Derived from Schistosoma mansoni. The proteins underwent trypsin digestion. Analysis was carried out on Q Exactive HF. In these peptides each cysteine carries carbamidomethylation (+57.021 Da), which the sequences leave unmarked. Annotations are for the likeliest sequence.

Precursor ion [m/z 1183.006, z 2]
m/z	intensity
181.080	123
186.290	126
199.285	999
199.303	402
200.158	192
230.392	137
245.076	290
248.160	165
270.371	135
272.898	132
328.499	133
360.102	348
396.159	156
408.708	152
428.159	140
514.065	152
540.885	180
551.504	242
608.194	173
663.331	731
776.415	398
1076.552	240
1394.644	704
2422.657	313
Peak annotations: 245.076: b2+, 248.160: y2+, 360.102: b3+, 663.331: y6+, 776.415: y7+, 1076.552: y10+, 1394.644: y13+
Peptide: DEDYGEYVCSASNVLGQTETK (prob. 0.90)
Mods: only the fixed ones | Elemental formula: C98H149N25O41S | Share of listed intensity explained: 43% | Bond coverage: 7 of 20 | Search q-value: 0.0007 | Order not fixed by the main ion series: D1-E2, Y4-V8, C9-A11, S12-V14, G16-E19, T20-K21